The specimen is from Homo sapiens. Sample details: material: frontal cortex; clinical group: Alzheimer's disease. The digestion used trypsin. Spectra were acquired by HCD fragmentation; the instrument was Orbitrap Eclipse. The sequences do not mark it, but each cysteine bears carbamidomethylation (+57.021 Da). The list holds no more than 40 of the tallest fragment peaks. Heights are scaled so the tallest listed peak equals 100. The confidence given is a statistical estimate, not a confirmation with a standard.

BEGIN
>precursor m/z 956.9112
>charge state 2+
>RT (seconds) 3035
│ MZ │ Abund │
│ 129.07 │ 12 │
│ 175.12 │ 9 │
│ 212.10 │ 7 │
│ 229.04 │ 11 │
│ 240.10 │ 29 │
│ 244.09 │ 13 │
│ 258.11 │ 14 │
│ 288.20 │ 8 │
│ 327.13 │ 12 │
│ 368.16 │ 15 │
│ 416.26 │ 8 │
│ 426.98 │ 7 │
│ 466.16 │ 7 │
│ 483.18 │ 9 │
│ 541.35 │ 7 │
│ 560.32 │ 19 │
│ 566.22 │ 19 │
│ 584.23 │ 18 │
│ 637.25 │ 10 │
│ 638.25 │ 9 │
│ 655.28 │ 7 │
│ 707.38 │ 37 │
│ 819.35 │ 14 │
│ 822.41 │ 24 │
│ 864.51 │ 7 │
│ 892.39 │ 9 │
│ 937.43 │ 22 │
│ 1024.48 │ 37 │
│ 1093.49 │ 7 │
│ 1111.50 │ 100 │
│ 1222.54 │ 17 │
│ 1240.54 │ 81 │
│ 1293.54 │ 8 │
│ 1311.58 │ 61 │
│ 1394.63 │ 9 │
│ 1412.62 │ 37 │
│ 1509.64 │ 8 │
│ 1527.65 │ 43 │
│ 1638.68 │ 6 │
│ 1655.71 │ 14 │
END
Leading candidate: EQQDTAESSDDFGSQLR (confident)
Modifications: none; Elemental formula: C76H117N23O35; Calculated mass: 1911.8082 Da; Precursor mass error: -0.2 ppm; Explained intensity: 84%; Backbone bonds with an ion: 15 of 16; Protein's organism: Homo sapiens
Fragment assignments:
- y1, 175.12
- b2-H2O, 240.10
- int QD, 244.09
- b2, 258.11
- y2, 288.20
- b3-H2O, 368.16
- y3, 416.26
- b4-H2O, 483.18
- y5, 560.32
- b5-H2O, 584.23
- y6, 707.38
- y15-H2O 2+, 819.35
- y7, 822.41
- y16 2+, 892.39
- y8, 937.43
- y9, 1024.48
- y10-H2O, 1093.49
- y10, 1111.50
- y11-H2O, 1222.54
- y11, 1240.54
- y12, 1311.58
- y13-H2O, 1394.63
- y13, 1412.62
- y14-H2O, 1509.64
- y14, 1527.65
- y15-NH3, 1638.68
- y15, 1655.71